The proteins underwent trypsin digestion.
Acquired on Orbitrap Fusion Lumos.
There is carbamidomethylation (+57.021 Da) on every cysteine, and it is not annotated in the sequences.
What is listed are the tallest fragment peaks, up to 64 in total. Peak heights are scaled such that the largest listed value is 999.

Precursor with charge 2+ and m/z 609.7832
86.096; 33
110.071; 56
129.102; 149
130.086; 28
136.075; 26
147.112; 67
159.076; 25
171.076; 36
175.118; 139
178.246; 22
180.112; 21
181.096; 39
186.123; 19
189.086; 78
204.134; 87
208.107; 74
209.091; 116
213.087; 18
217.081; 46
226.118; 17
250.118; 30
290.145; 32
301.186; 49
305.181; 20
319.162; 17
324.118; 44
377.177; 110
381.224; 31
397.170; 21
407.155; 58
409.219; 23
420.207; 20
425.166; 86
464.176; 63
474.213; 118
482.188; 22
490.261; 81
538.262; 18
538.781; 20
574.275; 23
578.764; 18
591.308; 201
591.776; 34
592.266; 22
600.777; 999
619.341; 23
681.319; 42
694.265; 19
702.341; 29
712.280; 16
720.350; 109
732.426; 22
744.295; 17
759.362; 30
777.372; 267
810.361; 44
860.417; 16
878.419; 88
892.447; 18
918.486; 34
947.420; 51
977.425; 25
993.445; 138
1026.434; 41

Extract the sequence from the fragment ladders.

Precursor m/z 609.7832 at 2+ works out to 1217.552 Da neutral mass.

From the C-terminus, the y series, with water plus one proton (19.018) as its origin:
y1 175.118: +156.100 = R
y2 290.145: +115.027 = D
y3 377.177: +87.032 = S
y4 490.261: +113.084 = L/I
y5 591.308: +101.047 = T
y6 720.350: +129.042 = E
y7 777.372: +57.022 = G
y8 878.419: +101.047 = T
y9 993.445: +115.026 = D
Step from the last y ion to MH+: 225.11 = a gap that could be P + Q

These singly charged ions give only part of the sequence: (225.11 Da)DTGETLSDR. Mass does not tell L from I, so L stands for either.

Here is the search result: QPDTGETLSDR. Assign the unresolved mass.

The gap of 225.11 is QP, calculated 225.111.
The whole peptide comes to 1217.552 Da, against 1217.552 measured.

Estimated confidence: 99%
Fragment ions:
p-H2O(2+) 600.777
y7 777.372
y5 591.308
y1 175.118
y9 993.445
b2-NH3 209.091
y3 377.177
y6 720.350
y8 878.419
b4-NH3 425.166
y4 490.261
int DT-CO 189.086
b2-H2O 208.107
int DT 217.081
b3-NH3 324.118
b10-H2O 1026.434
immonium L/I 86.096
y2 290.145
y7-H2O 759.362
y6-H2O 702.341
int TG 159.076
b5-NH3 482.188
int PD 213.087
b2 226.118
b7-NH3 712.280
y8-H2O 860.417